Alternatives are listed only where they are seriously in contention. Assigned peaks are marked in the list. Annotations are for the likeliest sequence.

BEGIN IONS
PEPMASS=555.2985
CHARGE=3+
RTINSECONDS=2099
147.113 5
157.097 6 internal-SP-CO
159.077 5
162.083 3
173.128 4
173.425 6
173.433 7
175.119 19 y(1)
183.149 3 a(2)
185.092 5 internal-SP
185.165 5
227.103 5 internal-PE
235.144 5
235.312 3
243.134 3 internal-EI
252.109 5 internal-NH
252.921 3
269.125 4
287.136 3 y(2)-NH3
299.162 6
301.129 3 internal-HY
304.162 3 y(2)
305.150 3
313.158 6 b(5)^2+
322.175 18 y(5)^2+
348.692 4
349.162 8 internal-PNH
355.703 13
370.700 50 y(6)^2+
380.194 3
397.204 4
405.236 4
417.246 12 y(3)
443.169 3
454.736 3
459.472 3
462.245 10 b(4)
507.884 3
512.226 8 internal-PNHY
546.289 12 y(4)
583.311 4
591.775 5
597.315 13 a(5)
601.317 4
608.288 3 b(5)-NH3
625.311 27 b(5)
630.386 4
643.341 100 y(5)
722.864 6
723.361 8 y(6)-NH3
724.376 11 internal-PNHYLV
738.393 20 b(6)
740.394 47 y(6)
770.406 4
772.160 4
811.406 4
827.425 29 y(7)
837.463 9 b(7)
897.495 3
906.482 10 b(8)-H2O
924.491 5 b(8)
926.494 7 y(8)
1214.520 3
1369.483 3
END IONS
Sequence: LPNHYLVSPPEIER, 99%
PTMs: none; Calculated monoisotopic mass: 1662.8730 Da; Mass error: +0.4 ppm; Bonds covered: 10 of 13; Observed mass: 1662.874 Da; Order not shown by the fragments: L1-H4

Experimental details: Digestion: trypsin. Run on Orbitrap Fusion, fragmented with HCD.